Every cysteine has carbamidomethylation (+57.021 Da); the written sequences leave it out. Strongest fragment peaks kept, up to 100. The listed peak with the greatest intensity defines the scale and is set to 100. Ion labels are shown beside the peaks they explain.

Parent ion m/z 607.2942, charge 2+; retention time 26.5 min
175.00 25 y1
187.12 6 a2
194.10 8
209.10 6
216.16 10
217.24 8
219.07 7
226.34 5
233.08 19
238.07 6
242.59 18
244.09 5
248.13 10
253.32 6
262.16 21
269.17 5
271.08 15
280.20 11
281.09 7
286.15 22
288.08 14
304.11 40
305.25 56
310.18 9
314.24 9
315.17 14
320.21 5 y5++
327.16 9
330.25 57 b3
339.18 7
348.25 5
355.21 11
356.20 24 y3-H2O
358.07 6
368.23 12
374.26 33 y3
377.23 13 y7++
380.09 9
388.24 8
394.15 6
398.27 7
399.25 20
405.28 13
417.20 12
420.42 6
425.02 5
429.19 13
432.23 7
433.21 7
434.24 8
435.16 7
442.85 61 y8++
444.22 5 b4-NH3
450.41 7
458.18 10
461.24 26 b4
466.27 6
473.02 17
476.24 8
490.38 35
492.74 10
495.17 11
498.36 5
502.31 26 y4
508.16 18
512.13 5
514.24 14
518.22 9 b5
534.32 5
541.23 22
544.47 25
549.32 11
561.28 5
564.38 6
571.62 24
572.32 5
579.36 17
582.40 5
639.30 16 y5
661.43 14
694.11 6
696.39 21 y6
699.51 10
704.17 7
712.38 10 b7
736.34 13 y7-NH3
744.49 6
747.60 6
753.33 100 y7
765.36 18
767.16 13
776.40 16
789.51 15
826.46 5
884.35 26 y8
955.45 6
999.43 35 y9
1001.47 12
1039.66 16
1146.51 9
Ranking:
1. TIDMGGHQQAR - 99%
Formula: C48H80N18O17S; Calculated monoisotopic mass: 1212.5670 Da; Bonds covered: 8 of 10; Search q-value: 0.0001; From protein: ADP-ribosylation factor family protein (Sar1, A0A221LG87); Location: 68-78; Protein's organism: Leishmania donovani

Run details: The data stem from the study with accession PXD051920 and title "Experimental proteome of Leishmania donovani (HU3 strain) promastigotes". Sampled organism(s): Leishmania donovani. The proteins were cleaved with trypsin. Mass spectrometer used: LTQ Orbitrap Velos. Expect fragment mass errors of up to 0.5 m/z.